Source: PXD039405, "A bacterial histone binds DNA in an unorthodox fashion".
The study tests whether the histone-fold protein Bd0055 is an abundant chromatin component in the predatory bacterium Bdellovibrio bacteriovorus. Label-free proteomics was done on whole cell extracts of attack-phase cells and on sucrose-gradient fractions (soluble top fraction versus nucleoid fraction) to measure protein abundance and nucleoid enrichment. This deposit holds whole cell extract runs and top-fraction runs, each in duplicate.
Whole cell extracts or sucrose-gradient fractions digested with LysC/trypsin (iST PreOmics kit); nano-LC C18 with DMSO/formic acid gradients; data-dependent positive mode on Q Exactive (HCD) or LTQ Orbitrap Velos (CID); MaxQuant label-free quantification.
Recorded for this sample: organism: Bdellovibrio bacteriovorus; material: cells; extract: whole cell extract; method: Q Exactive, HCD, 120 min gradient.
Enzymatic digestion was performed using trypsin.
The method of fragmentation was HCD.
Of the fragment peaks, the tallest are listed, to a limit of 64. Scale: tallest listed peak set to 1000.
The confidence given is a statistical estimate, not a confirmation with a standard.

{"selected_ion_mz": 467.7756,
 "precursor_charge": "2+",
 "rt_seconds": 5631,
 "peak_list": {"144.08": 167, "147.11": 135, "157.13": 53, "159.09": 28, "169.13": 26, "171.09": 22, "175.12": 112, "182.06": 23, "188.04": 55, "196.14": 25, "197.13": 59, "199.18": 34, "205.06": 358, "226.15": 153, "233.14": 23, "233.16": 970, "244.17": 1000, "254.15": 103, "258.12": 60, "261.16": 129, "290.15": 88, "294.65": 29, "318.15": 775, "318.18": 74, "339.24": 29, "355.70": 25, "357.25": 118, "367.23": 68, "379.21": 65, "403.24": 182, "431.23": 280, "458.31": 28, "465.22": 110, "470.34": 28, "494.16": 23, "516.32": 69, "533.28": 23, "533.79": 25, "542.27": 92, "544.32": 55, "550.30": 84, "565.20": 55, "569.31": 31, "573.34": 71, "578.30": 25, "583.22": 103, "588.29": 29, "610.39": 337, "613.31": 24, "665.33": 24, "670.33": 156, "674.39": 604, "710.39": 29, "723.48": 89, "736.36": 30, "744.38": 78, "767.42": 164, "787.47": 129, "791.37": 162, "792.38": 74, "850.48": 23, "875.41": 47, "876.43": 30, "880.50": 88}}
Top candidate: FLGM(ox)IIPK
Est. probability: 0.99
Runners-up: none
Modifications: oxidation on M4; Theoretical neutral mass: 933.5358 Da; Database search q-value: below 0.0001; Protein match: Acyl-coenzyme A dehydrogenase (B9G79_08260, A0A1Z3N7Y6); Species: Bdellovibrio bacteriovorus; Stretches of unproven order: none
Identified fragments: 244.17: y2 | 233.16: a2 | 318.15: int(LGM(ox)) | 674.39: y6 | 205.06: int(GM(ox)) | 610.39: y6-CH4SO | 431.23: int(LGM(ox)I) | 226.15: y2-H2O | 147.11: y1 | 787.47: y7 | 261.16: b2 | 357.25: y3 | 465.22: b4 | 723.48: y7-CH4SO | 550.30: a5 | 318.18: b3 | 339.24: y3-H2O | 470.34: y4 | 578.30: b5